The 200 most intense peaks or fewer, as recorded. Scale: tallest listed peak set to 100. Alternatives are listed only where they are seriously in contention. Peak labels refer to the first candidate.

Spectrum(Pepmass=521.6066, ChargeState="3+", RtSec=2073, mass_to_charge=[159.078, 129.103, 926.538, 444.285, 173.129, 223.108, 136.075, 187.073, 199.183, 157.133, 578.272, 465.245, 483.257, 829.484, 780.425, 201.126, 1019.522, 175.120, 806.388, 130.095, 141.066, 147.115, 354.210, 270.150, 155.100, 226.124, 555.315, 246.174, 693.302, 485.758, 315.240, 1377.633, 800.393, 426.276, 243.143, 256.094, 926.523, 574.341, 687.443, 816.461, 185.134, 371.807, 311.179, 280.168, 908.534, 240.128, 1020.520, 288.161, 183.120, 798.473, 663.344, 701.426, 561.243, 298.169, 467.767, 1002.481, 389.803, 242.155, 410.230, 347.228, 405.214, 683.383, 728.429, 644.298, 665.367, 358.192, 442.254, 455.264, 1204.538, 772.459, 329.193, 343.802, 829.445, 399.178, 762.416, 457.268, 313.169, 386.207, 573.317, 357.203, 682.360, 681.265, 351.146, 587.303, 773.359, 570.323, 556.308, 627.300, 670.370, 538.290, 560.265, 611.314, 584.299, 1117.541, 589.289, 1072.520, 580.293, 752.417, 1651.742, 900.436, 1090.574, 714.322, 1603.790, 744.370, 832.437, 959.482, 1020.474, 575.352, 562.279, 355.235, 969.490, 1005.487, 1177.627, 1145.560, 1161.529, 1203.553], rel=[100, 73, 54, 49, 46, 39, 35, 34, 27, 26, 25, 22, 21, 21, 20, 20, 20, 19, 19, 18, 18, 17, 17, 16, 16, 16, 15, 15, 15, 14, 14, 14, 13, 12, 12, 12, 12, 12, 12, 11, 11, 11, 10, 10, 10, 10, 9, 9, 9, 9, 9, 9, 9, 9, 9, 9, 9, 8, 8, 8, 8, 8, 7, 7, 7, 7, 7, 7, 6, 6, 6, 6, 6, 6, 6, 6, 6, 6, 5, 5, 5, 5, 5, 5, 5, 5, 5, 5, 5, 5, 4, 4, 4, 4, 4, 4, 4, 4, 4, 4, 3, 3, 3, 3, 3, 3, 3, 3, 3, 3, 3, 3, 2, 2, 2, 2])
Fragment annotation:
147.115  y1
347.228  y3
444.285  y4
573.317  y5
701.426  y6
772.459  y7
829.484  y8
926.538  y9
187.073  b2
560.265  b11^2+
129.103  y1-H2O
426.276  y4-H2O
555.315  y5-H2O
556.308  y5-NH3
908.534  y9-H2O
455.264  y9-NH3^2+
256.094  b3-H2O
773.359  b8-H2O
159.078  a2
386.207  internal GAKE
483.257  internal PGAKE
136.075  immonium Y
Peptide call: DASLSYPGAKEPTVK (almost certain)
Chemical formula: C69H111N17O24
Calculated monoisotopic mass: 1561.7988 Da
Precursor error: -0.5 ppm
Taxon: Corynebacterium glutamicum
Order taken from the database: D1-A2, S3-Y6, T13-V14

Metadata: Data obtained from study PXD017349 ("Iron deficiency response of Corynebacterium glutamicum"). Sample from Corynebacterium glutamicum ATCC 13032. Experimental condition: strain: ATCC 13032; genotype: wild type; material: cells; medium: glucose minimal medium; time: late exponential phase; treatment: regular iron; dose: 36 µM iron. The enzyme used for digestion was trypsin. Spectrometer: TripleTOF 6600.